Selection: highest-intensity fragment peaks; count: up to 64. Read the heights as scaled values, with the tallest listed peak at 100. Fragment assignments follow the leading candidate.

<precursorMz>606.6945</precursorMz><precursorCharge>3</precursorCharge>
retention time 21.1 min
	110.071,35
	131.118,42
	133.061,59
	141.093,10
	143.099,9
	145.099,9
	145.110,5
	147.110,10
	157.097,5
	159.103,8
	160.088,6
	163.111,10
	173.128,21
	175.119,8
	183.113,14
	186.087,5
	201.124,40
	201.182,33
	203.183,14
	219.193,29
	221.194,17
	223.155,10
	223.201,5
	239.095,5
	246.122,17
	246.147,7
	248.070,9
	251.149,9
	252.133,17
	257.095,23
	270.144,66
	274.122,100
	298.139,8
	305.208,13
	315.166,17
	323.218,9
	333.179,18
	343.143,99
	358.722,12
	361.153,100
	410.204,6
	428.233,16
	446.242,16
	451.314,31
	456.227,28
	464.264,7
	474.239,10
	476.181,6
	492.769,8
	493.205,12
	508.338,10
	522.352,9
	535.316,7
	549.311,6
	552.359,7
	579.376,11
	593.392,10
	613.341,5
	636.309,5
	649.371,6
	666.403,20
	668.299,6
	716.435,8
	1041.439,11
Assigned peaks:
  110.071 immonium H
  223.155 a2
  251.149 b2
  305.208 intact tag
  451.314 y1
  464.264 b5++
  492.769 b6++
  522.352 y2
  549.311 b7++
  593.392 y3
  613.341 b8++
Rank 1: HLK[iTRAQ8plex]EDGIQAAK[iTRAQ8plex] 85% or anything else 15%
Mods: an iTRAQ 8-plex tag on K3 and an iTRAQ 8-plex tag on K11 | Chemical formula: C66[13C]14H136N22[15N]2O23 | Theoretical neutral mass: 1817.0621 Da | Mass error: -0.2 ppm | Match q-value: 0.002 | Stretches of unproven order: H1-L2, K3-D5

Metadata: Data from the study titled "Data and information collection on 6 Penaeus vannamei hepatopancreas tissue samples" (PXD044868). In terms of species, the sample is from Penaeus vannamei. Experimental condition: material: hepatopancreas; treatment: white spot syndrome virus infection; time: 12 h post infection. Digestion enzyme: trypsin. The mass spectrometer used for acquisition was Q Exactive HF.